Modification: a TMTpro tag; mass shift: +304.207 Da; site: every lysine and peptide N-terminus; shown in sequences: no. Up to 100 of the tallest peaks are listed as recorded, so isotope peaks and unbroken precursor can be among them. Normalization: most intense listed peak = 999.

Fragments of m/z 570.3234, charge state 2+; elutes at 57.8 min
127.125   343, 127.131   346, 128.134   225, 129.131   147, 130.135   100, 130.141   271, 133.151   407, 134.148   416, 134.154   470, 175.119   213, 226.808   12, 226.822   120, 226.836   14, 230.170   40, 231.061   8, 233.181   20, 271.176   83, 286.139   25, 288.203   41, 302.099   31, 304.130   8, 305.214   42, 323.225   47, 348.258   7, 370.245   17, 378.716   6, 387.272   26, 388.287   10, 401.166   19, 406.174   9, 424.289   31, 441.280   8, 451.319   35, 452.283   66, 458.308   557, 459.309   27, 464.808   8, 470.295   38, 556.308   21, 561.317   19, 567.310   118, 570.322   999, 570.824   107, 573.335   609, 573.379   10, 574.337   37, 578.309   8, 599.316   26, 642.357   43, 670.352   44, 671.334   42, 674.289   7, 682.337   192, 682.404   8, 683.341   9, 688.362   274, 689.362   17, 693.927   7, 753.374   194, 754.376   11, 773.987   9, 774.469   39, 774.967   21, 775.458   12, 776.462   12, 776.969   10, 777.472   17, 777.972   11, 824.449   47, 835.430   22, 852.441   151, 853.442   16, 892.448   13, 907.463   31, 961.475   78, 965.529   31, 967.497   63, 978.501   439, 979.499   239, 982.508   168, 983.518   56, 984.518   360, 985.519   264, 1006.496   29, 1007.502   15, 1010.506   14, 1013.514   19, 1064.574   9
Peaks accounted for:
| m/z | ion |
|---|---|
| 127.125 | tag reporter |
| 127.131 | tag reporter |
| 128.134 | tag reporter |
| 129.131 | tag reporter |
| 130.135 | tag reporter |
| 130.141 | tag reporter |
| 133.151 | tag reporter |
| 134.148 | tag reporter |
| 134.154 | tag reporter |
| 175.119 | y1 |
| 231.061 | internal-N[Deamidated]D |
| 271.176 | y2-NH3 |
| 286.139 | internal-DAV |
| 288.203 | y2 |
| 302.099 | internal-N[Deamidated]DA |
| 305.214 | intact tag |
| 370.245 | y3-NH3 |
| 387.272 | y3 |
| 401.166 | internal-N[Deamidated]DAV |
| 424.289 | a1 |
| 441.280 | y4-NH3 |
| 452.283 | b1 |
| 458.308 | y4 |
| 459.309 | y4 isotope |
| 556.308 | y5-NH3 |
| 561.317 | prec-H2O++ |
| 567.310 | b2 |
| 570.322 | prec++ |
| 570.824 | prec++ isotope |
| 573.335 | y5 |
| 574.337 | y5 isotope |
| 670.352 | y6-H2O |
| 671.334 | y6-NH3 |
| 682.337 | b3 |
| 683.341 | b3 isotope |
| 688.362 | y6 |
| 689.362 | y6 isotope |
| 753.374 | b4 |
| 754.376 | b4 isotope |
| 824.449 | a5 |
| 852.441 | b5 |
| 853.442 | b5 isotope |
| 965.529 | b6 |
Likeliest peptide: FN[Deamidated]DAVIR (99%)
PTMs: deamidation on N2; Elemental formula: C45[13C]7H83N11[15N]2O15; Calculated mass: 1138.6307 Da; Measured neutral mass: 1138.632 Da

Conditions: Protease for the digest: trypsin. For these measurements the instrument was Orbitrap Fusion Lumos.